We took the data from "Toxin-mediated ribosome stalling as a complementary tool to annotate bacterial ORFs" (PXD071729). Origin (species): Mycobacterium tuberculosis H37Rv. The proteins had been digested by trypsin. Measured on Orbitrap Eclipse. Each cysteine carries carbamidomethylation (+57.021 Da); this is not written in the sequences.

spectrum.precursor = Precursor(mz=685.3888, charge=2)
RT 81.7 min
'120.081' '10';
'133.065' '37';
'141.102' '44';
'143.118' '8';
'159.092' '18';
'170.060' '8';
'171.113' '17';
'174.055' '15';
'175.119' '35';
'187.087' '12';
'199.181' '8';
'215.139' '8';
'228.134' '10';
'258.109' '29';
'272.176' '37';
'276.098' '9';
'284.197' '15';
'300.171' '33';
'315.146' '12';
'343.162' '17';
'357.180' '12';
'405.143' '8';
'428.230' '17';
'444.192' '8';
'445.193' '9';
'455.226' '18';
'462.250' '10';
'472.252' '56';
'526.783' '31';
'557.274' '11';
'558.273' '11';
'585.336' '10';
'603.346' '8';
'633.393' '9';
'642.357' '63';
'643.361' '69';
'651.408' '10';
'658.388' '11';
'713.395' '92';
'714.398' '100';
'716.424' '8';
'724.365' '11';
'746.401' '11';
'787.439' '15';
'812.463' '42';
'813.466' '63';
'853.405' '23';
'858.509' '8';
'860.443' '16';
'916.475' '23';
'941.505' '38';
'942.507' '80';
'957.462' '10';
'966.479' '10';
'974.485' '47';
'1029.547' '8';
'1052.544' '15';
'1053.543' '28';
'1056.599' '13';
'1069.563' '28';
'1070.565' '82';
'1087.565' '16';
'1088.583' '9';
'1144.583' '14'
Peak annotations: 175.119 [y1]; 603.346 [y5]; 716.424 [y6]; 858.509 [y8]; 1056.599 [y10]; 472.252 [y4-H2O]; 585.336 [y5-H2O]; 942.507 [y9-NH3]; 215.139 [a2]
Peptide: ELAPTAAIIVTDR, probability 90%
Formula: C60H104N16O20 | Monoisotopic mass: 1368.7613 Da | Explained intensity: 14% | Cleavages seen: 5 of 12 | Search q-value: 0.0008 | Protein: Cytidine deaminase (Rv2365c, O05833) | Protein positions: 96-108 | Order not shown by the fragments: E1-A3, P4-T5, I9-D12
Likely interfering peptide: LWQEVAGLPAER (2+), giving 300.171 [b2]; 428.230 [b3]; 557.274 [b4]; 642.357 [y6]; 713.395 [y7]; 812.463 [y8]; 941.505 [y9]; 1069.563 [y10]